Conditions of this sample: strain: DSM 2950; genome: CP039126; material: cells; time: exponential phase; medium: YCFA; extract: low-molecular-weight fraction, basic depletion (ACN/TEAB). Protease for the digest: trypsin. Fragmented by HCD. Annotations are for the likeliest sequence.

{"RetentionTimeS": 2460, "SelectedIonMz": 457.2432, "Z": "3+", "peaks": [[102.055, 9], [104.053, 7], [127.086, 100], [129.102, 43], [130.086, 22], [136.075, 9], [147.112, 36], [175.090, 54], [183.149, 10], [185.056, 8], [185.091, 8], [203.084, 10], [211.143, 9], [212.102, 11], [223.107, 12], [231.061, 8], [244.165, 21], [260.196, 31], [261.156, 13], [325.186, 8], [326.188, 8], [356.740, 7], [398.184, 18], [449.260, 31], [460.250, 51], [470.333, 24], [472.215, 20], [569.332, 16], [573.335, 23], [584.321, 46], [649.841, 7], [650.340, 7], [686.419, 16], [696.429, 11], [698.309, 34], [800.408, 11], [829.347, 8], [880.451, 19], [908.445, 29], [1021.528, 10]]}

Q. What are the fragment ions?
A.
102.055,imm. E
104.053,imm. M
129.102,y1-18
130.086,y1-17
147.112,y1
175.090,a2
203.084,b2
260.196,y2
470.333,y4
472.215,internal-AERD
584.321,y10(2+)
649.841,y11(2+)
650.340,y11(2+) iso1
696.429,y6

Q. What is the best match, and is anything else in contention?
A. AMAERDPEPILK, probability 99%